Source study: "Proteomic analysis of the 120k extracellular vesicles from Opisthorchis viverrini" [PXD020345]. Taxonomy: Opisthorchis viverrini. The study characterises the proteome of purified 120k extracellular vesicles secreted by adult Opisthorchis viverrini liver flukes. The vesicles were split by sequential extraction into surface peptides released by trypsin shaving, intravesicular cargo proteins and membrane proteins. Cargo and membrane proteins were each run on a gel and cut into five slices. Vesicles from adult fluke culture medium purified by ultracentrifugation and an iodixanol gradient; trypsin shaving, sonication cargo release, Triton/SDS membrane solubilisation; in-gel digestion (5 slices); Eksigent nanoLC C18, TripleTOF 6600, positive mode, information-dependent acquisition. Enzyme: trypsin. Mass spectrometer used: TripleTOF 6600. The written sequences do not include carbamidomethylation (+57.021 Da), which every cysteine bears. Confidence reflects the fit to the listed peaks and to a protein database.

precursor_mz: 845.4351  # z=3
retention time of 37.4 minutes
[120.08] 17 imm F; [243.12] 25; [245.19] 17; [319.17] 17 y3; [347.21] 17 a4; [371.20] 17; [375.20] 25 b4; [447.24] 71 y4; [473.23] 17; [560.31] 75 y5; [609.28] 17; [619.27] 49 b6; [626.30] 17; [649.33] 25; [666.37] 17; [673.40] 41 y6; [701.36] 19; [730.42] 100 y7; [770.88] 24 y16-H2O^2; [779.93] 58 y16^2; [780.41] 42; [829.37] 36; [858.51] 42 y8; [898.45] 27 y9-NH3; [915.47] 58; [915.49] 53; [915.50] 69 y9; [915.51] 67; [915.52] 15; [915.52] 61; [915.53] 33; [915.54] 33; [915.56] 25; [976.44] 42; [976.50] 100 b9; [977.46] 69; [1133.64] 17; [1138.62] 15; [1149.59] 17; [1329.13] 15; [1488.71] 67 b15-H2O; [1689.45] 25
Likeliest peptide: GGLFEDPFLPASSTSIGQGLIQSGR, probability 0.90
PTMs: none
Monoisotopic mass: 2533.2813 Da
Intensity explained: 50%
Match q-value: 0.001
From protein: Calpain catalytic domain-containing protein (T265_11348, A0A074YYZ2)
Protein positions: 88-112